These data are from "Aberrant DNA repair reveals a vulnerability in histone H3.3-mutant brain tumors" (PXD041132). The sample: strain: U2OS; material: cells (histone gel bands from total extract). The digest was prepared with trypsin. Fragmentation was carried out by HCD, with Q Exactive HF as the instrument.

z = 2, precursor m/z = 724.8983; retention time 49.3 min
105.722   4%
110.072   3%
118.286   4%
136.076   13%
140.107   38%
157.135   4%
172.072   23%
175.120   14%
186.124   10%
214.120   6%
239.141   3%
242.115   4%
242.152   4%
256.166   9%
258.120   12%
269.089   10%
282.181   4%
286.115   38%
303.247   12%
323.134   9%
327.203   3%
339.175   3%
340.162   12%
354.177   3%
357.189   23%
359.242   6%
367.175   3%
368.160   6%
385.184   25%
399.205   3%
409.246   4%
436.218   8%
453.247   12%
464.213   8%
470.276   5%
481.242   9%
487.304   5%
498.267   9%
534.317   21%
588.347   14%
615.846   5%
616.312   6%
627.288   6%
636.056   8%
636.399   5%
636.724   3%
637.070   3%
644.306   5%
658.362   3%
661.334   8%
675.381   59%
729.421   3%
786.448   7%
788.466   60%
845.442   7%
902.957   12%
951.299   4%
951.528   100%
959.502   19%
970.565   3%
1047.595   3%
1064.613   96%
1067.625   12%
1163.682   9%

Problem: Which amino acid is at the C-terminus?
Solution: Arginine, i.e. R.

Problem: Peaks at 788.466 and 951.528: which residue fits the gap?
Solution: Gap: 163.062 | Match: tyrosine (Y) | Residue mass: 163.063

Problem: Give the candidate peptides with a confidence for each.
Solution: GNNVLYISTQK(+56.03)R
Match confidence: very likely, 90%
Not ruled out: -

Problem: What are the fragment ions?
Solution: 951.528: y7; 1064.613: y8; 788.466: y6; 675.381: y5; 286.115: b3; 385.184: b4; 357.189: a4; 172.072: b2; 588.347: y4; 175.120: y1; 136.076: imm. Y; 258.120: a3; 186.124: int NV-CO; 269.089: b3-NH3; 1163.682: y9; 481.242: b5-NH3; 498.267: b5; 661.334: b6; 368.160: b4-NH3; 214.120: int NV; 359.242: y2; 644.306: b6-NH3; 470.276: y3-NH3; 487.304: y3; 1047.595: y8-NH3; 327.203: int NVL; 367.175: b4-H2O; 658.362: y5-NH3

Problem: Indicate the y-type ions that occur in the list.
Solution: y1, y2, y3, y4, y5, y6, y7, y8 and y9.

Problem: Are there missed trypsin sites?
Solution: None present.

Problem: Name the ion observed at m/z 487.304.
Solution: Assignment for m/z 487.304: y3, i.e. the last 3 residues (QKR), charge 1+.

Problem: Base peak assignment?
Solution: m/z 951.528 is labelled y7, which refers to the last 7 residues (YISTQKR), charge 1+.